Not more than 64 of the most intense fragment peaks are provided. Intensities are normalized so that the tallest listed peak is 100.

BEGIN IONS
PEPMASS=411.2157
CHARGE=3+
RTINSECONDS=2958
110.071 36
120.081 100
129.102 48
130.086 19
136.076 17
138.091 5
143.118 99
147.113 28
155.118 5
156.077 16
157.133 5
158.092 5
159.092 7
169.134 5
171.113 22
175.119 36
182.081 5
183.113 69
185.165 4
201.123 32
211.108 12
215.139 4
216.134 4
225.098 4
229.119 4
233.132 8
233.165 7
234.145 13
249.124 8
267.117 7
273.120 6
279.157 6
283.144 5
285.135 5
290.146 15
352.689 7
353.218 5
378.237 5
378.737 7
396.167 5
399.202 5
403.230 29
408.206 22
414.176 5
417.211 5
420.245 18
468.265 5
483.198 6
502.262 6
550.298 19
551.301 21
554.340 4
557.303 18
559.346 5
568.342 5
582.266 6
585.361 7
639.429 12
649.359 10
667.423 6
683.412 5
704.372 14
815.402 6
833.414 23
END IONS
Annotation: 110.07 (immonium H) | 120.08 (immonium F) | 129.10 (y1-H2O) | 130.09 (y1-NH3) | 147.11 (y1) | 201.12 (a2) | 211.11 (b2-H2O) | 216.13 (y2-H2O) | 229.12 (b2) | 234.15 (y2) | 279.16 (y5++) | 352.69 (y6++) | 396.17 (internal EFH-H2O) | 408.21 (y7-H2O++) | 414.18 (internal EFH) | 417.21 (y7++) | 420.25 (y4) | 502.26 (y9++) | 557.30 (y5) | 704.37 (y6) | 815.40 (y7-H2O) | 833.41 (y7)
Match: EVGIEFHSVSK, firm, 99%
Formula: C55H86N14O18
Explained intensity: 45%
Bond coverage: 7 of 10
Observed mass: 1230.625 Da
Residues the ladder does not order: E1-V2, G3-I4, S8-V9

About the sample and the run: Protease used: trypsin. The fragmentation method was HCD, and the measurements were made on Orbitrap Exploris 480.